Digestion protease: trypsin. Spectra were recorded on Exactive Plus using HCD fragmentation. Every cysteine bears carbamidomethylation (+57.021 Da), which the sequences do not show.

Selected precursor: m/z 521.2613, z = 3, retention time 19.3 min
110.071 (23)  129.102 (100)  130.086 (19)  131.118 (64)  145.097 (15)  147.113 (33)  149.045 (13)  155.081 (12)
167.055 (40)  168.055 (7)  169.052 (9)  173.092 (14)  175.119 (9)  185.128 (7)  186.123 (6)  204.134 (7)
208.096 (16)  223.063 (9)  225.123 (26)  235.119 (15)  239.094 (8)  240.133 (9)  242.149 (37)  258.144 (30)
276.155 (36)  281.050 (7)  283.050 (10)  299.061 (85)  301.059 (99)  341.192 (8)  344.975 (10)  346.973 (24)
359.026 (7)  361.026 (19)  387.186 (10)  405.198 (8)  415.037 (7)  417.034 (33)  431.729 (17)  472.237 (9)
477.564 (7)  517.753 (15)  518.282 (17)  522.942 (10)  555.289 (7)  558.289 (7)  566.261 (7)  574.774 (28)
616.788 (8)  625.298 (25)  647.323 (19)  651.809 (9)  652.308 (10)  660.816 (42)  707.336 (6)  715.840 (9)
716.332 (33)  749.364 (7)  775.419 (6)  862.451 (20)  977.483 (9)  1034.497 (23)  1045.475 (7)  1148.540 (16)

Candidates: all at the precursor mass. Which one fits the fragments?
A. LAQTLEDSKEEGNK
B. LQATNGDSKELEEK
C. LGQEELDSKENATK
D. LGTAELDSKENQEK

LQATNGDSKELEEK, labeled B. The number of matched b and y ions is 6 for A, 16 for B, 1 for C and 3 for D.

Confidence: 0.99
Annotated peaks:
129.102	y1-H2O
130.086	y1-NH3
145.097	internal AT-CO
147.113	y1
155.081	internal AT-H2O
173.092	internal AT
225.123	b2-NH3
242.149	b2
258.144	y2-H2O
276.155	y2
387.186	y3-H2O
405.198	y3
431.729	y7++
517.753	y9++
518.282	y4
566.261	y10-NH3++
574.774	y10++
616.788	y11-NH3++
625.298	y11++
647.323	y5
651.809	y12-H2O++
652.308	y12-NH3++
660.816	y12++
715.840	y13-H2O++
716.332	y13-NH3++
775.419	y6
862.451	y7
977.483	y8
1034.497	y9
1148.540	y10